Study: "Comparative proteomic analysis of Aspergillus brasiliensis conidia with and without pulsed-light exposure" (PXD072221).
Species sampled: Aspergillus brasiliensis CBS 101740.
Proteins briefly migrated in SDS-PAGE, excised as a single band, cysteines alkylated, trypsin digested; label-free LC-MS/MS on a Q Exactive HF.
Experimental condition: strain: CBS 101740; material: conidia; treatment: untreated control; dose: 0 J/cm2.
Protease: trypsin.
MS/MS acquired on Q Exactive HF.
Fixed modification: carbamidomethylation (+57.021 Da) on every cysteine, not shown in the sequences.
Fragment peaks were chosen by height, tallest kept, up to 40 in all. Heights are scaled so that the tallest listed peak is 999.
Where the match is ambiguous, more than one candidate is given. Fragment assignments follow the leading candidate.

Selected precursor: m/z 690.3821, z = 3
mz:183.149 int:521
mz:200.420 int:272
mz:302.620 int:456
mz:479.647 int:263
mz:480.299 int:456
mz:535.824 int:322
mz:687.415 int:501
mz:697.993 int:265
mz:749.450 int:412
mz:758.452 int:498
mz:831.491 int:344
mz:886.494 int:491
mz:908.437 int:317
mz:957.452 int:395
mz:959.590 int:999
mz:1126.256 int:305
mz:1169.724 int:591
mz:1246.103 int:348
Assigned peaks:
* 687.415 = y6
* 758.452 = y7 +A
* 886.494 = y8 +Q
* 957.452 = b8
Likeliest peptide: LTEDQALWIIQAGTQLLR, 0.60